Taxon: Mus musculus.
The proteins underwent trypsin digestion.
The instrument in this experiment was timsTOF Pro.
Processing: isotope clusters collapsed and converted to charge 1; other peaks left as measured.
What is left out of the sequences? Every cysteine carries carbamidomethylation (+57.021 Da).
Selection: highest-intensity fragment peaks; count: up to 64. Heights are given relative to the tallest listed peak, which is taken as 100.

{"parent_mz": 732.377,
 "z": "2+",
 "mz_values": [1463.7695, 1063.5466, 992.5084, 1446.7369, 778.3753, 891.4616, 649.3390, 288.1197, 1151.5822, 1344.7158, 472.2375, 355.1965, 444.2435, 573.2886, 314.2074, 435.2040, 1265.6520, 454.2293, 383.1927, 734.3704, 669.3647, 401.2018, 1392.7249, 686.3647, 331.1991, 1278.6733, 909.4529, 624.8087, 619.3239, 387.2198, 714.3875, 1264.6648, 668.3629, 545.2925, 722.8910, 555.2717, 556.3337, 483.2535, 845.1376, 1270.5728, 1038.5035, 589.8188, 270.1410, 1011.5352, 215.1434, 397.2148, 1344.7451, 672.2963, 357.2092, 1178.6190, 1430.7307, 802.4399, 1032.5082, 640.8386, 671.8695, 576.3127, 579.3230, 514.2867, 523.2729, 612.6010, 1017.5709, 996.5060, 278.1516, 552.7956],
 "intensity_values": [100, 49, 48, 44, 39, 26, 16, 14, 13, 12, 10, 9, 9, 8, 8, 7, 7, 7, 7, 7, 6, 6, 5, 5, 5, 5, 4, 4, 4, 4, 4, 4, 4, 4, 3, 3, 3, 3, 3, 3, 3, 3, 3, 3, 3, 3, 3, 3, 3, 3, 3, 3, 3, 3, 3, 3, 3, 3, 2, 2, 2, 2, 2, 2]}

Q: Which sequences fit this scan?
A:
1) ADTIATIEK(+86.04)EMR (fairly confident)

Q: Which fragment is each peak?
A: 288.1197 is b3, 383.1927 is b4-H2O, 401.2018 is b4, 435.2040 is y3, 444.2435 is a5, 454.2293 is b5-H2O, 472.2375 is b5, 523.2729 is y8-H2O 2+, 545.2925 is a6, 555.2717 is b6-H2O, 573.2886 is b6, 649.3390 is y4, 668.3629 is b7-H2O, 686.3647 is b7, 778.3753 is y5, 891.4616 is y6, 992.5084 is y7, 1011.5352 is b9-H2O, 1063.5466 is y8, 1392.7249 is y11

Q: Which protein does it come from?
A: Ubiquitin carboxyl-terminal hydrolase 4 (Usp4, P35123), residues 159 to 170.

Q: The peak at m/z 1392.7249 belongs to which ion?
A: The peak at m/z 1392.7249 is the ion y11, which here means the last 11 residues (DTIATIEKEMR), charge 1+.